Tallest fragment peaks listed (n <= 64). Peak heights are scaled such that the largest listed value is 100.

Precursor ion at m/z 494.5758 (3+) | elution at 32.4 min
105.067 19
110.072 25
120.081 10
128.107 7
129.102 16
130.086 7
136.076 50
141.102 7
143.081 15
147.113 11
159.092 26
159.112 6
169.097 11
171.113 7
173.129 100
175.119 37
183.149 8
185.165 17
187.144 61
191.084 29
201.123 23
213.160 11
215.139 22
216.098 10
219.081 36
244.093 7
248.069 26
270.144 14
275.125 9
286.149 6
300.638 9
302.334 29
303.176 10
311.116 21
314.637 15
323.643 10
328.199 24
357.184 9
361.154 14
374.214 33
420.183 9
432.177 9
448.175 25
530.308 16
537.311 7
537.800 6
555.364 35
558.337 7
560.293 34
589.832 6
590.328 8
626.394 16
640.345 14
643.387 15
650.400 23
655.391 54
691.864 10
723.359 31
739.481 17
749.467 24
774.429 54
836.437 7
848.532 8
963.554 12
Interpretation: (+42.01)-MHHPTIYWAQR (confidence 99%)
Chemical formula: C68H96N20O16S; Calculated monoisotopic mass: 1480.7034 Da; Matched intensity: 28%; Backbone bonds with an ion: 8 of 10; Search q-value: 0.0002; Protein's organism: Giardia duodenalis; Measured neutral mass: 1480.706 Da
Peak identities: {"Imm-H": 110.072, "Imm-Y": 136.076, "Imm-W": 159.092, "y1": 175.119, "y2-NH3": 286.149, "y2": 303.176, "b2": 311.116, "b5-H2O(2+)": 314.637, "b5(2+)": 323.643, "y3-NH3": 357.184, "y3": 374.214, "a3": 420.183, "b3": 448.175, "y4": 560.293, "y5": 723.359, "y6": 836.437}

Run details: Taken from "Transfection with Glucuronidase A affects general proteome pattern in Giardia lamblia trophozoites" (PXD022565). The origin of the sample is Giardia duodenalis assemblage B. Experimental condition: strain: WBC6; material: trophozoites; genotype: wild type (untransfected); medium: modified TYI-S-33. Digestion was done with trypsin. Acquisition: HCD on Q Exactive HF.